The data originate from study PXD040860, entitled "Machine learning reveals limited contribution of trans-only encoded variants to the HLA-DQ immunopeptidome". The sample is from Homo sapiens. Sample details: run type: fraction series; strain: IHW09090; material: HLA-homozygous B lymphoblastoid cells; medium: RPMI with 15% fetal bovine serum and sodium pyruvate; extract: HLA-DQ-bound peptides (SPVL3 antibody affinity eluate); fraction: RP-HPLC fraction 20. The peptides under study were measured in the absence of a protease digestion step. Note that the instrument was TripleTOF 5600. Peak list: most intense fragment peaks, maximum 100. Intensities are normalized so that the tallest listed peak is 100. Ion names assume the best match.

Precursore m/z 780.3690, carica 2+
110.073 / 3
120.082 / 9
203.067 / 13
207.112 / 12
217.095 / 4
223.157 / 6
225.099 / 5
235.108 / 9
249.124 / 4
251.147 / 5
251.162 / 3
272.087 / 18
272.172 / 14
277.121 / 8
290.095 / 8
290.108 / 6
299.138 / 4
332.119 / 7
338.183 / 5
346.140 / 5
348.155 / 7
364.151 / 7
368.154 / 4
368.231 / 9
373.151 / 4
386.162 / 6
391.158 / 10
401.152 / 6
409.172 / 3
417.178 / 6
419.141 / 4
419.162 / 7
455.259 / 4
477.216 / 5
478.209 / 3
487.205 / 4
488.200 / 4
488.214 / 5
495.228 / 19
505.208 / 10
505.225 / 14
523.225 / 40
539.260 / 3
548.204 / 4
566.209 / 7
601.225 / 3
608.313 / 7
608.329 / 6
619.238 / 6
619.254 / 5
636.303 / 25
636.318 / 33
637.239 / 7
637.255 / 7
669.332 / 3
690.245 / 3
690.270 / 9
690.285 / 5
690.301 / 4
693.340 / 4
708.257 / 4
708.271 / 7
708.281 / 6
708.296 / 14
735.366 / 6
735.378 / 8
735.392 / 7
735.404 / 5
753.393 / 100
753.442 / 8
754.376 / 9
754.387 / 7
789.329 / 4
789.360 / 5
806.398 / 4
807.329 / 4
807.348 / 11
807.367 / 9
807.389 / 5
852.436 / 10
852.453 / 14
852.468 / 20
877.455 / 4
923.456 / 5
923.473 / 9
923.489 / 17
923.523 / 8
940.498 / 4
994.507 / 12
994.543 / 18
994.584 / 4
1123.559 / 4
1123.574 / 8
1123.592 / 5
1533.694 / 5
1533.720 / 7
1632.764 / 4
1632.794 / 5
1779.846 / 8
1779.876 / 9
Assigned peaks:
y3+ +HIV: 368.231
y4+ +S: 455.259
y7+ +PSN: 753.393
y8+ +V: 852.453
y9+ +A: 923.489
y10+ +A: 994.543
y11+ +E: 1123.574
b2+ +SD: 203.067
b3+ +S: 290.095
b5+ +FE: 566.209
b6+ +A: 637.239
b7+ +A: 708.281
b8+ +V: 807.348
y7-H2O+: 735.378
b3-H2O+: 272.087
b4-H2O+: 419.162
b5-H2O+: 548.204
b6-H2O+: 619.238
b7-H2O+: 690.270
b8-H2O+: 789.329
int SHI: 338.183
int SFE-H2O: 346.140
int FEA: 348.155
int SFE: 364.151
int PSNSH: 523.225
int PSNSHI: 636.303
imm(H): 110.073
imm(F): 120.082
Peptide: SDSFEAAVPSNSHIV, probability 0.99
Modifications: none | Formula: C67H102N18O25 | Theoretical neutral mass: 1558.7264 Da | Bonds covered: 9 of 14 | Measured neutral mass: 1558.723 Da